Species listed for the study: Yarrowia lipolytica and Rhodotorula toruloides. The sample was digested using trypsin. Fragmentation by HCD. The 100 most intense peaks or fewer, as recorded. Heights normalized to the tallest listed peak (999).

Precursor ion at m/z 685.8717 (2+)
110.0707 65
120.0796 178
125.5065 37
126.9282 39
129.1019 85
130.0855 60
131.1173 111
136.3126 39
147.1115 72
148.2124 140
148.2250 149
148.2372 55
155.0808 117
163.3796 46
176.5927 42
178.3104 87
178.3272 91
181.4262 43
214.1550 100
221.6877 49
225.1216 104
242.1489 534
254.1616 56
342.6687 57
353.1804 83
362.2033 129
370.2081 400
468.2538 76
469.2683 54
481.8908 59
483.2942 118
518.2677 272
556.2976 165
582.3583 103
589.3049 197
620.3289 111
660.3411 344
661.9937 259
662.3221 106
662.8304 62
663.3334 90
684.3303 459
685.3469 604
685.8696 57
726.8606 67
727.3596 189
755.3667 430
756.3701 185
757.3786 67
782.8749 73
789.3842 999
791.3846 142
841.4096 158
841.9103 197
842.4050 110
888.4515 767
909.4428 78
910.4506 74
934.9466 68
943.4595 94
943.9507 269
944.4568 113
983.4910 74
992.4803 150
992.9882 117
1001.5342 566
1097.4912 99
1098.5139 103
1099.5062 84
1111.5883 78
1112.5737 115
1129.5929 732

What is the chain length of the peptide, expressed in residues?
The peptide is 13 residues long.

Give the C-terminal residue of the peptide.
That is arginine (R).

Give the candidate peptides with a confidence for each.
LQQLVEAAGQGTR [confident, 99%]

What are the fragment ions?
214.1550 is a(2), 225.1216 is b(2)-17, 242.1489 is b(2), 353.1804 is b(3)-17, 370.2081 is b(3), 483.2942 is b(4), 518.2677 is y(5), 556.2976 is y(11)-18(2+), 582.3583 is b(5), 589.3049 is y(6), 620.3289 is y(12)-18(2+), 660.3411 is y(7), 685.8696 is p(2+), 789.3842 is y(8), 888.4515 is y(9), 1001.5342 is y(10), 1111.5883 is y(11)-18, 1112.5737 is y(11)-17, 1129.5929 is y(11)

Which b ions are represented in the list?
b2, b3, b4 and b5.

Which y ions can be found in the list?
y5, y6, y7, y8, y9, y10 and y11.

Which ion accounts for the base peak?
m/z 789.3842, ion y(8), the last 8 residues (EAAGQGTR), charge 1+.